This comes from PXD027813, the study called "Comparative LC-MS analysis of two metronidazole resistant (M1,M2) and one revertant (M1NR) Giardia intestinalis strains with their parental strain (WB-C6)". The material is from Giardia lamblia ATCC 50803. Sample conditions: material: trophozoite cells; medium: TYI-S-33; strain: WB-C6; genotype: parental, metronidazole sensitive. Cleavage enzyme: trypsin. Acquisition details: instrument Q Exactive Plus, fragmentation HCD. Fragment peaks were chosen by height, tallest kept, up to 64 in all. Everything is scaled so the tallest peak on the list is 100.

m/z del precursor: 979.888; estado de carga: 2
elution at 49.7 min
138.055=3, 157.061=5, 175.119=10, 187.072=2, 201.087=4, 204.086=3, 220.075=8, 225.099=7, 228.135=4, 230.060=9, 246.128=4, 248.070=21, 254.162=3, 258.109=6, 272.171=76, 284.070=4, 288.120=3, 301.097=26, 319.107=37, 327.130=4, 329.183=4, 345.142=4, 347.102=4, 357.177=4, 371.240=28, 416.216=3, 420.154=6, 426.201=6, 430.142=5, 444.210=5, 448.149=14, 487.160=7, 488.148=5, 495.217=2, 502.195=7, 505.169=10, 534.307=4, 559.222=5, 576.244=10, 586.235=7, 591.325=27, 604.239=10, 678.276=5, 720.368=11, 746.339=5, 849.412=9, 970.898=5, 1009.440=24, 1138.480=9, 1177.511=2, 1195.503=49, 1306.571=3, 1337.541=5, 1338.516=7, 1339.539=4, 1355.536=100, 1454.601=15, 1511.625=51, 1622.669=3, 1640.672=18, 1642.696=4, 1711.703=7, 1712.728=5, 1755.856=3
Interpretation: C[Carbamidomethyl]SAEGVC[Carbamidomethyl]GEC[Carbamidomethyl]EEGYVPR (0.99)
Elemental formula: C77H119N23O31S3
Theoretical neutral mass: 1957.7604 Da
Matched intensity: 85%
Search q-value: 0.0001
Source protein: VSP (GL50803_00116477, A8BSC1)
Protein positions: 685-701
Species: Giardia intestinalis
Neutral mass: 1957.761 Da
Order not shown by the fragments: C1-S2
Matched peaks:
138.055=3 "unknown", 157.061=5 "unknown", 175.119=10 "y1", 187.072=2 "EG internal", 201.087=4 "AE internal", 204.086=3 "unknown", 220.075=8 "a2", 225.099=7 "unknown", 228.135=4 "unknown", 230.060=9 "b2-H2O", 246.128=4 "unknown", 248.070=21 "b2", 254.162=3 "y2-H2O", 258.109=6 "AEG internal", 272.171=76 "y2", 284.070=4 "unknown", 288.120=3 "SAE internal", 301.097=26 "b3-H2O", 319.107=37 "b3", 327.130=4 "unknown", 329.183=4 "unknown", 345.142=4 "SAEG internal", 347.102=4 "C[Carbamidomethyl]GE internal", 357.177=4 "AEGV internal", 371.240=28 "y3", 416.216=3 "unknown", 420.154=6 "a4", 426.201=6 "unknown", 430.142=5 "b4-H2O", 444.210=5 "unknown", 448.149=14 "b4", 487.160=7 "b5-H2O", 488.148=5 "unknown", 495.217=2 "unknown", 502.195=7 "unknown", 505.169=10 "b5", 534.307=4 "y4", 559.222=5 "unknown", 576.244=10 "a6", 586.235=7 "unknown", 591.325=27 "y5", 604.239=10 "b6", 678.276=5 "y11(2+)", 720.368=11 "y6", 746.339=5 "unknown", 849.412=9 "y7", 970.898=5 "unknown", 1009.440=24 "y8", 1138.480=9 "y9", 1177.511=2 "unknown", 1195.503=49 "y10", 1306.571=3 "unknown", 1337.541=5 "unknown", 1338.516=7 "y11-NH3", 1339.539=4 "unknown", 1355.536=100 "y11", 1454.601=15 "y12", 1511.625=51 "y13", 1622.669=3 "y14-H2O", 1640.672=18 "y14", 1642.696=4 "unknown", 1711.703=7 "y15", 1712.728=5 "unknown", 1755.856=3 "unknown"